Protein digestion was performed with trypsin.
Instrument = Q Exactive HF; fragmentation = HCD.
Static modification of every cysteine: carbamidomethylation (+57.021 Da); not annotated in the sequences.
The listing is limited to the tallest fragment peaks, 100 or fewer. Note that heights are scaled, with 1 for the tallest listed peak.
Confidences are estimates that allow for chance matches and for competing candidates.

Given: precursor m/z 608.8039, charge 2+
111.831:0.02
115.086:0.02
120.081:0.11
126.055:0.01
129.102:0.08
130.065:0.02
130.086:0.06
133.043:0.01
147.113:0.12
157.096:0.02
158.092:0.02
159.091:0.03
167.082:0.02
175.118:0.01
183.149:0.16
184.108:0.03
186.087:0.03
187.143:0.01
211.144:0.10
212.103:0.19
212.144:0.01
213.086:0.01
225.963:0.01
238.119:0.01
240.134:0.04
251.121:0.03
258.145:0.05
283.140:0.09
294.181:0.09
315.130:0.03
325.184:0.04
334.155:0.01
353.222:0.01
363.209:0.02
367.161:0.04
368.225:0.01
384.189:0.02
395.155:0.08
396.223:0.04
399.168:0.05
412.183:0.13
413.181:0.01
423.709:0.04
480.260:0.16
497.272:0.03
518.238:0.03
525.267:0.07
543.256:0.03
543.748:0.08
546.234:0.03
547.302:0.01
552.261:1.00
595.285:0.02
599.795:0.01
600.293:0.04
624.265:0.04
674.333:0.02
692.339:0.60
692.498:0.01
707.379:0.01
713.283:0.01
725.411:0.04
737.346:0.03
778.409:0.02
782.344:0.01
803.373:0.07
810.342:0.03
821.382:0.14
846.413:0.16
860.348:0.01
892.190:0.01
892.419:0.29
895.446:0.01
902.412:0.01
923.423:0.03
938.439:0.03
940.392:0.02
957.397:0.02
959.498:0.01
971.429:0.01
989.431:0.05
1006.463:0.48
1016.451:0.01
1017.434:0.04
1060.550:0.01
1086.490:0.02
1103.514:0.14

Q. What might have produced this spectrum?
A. {"LPNAEPDWFK": 0.99}

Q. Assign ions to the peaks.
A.
y1	147.113
y2	294.181
y3	480.260
y4	595.285
y5	692.339
y6	821.382
y7	892.419
y8	1006.463
y9	1103.514
y9 2+	552.261
b2	211.144
b3	325.184
b4	396.223
b5	525.267
b7	737.346
b8	923.423
y1-H2O	129.102
y1-NH3	130.086
y5-H2O	674.333
y6-H2O	803.373
y8-NH3	989.431
y9-NH3	1086.490
y9-H2O 2+	543.256
y9-NH3 2+	543.748
a2	183.149
a5	497.272
parent-H2O 2+	599.795
parent-NH3 2+	600.293
int NA-CO	158.092
int PN-CO	184.108
int NA	186.087
int PN	212.103
int PD	213.086
int PNA	283.140
int NAE	315.130
int WF	334.155
int PDW	399.168
int PNAE	412.183
int PDWF	546.234
int PNAEPD	624.265
imm F	120.081
imm W	159.091

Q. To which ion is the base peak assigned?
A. m/z: 552.261 | Ion: y9 2+ | Description: the last 9 residues (PNAEPDWFK), charge 2+

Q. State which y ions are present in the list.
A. y1, y2, y3, y4, y5, y6, y7, y8 and y9.

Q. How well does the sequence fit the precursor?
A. +0.7 ppm, based on a calculated m/z of 608.8035.